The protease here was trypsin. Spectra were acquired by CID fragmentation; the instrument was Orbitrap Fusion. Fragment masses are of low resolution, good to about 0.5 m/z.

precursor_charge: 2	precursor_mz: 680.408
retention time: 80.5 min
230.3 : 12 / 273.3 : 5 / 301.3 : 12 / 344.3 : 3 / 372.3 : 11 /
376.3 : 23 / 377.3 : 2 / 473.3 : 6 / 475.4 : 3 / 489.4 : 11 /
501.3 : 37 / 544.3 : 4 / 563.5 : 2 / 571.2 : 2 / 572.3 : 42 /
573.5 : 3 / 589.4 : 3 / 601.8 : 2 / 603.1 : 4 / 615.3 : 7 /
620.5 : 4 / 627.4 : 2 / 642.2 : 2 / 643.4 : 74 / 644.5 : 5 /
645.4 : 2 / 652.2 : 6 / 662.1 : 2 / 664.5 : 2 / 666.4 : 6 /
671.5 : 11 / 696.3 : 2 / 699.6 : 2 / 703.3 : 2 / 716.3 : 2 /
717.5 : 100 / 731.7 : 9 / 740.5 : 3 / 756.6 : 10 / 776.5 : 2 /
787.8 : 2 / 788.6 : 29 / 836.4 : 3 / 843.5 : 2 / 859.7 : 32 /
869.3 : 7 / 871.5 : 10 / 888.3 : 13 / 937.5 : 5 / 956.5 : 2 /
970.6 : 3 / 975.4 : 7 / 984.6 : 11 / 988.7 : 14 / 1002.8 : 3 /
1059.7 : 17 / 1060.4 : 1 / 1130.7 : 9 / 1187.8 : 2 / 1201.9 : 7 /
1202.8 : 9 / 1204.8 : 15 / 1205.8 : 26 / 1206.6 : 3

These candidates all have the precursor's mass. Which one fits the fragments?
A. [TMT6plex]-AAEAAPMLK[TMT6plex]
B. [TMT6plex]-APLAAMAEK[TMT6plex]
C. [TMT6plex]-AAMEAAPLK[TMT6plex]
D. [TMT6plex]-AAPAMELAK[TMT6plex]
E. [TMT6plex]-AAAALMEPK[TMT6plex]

Option A. Match counts for b and y ions: 16 for A, 4 for B, 9 for C, 7 for D and 8 for E.

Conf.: high, 99%
Identified fragments:
ion	m/z
y1	376.3
y2	489.4
y3	620.5
y4	717.5
y5	788.6
y6	859.7
y7	988.7
y8	1059.7
b1	301.3
b2	372.3
b3	501.3
b4	572.3
b5	643.4
b6	740.5
b7	871.5
b8	984.6
y7-H2O	970.6
a1	273.3
a2	344.3
a3	473.3
a4	544.3
a5	615.3
parent-H2O²⁺	671.5
y1 13C	377.3
b4 13C	573.5
b5 13C	644.5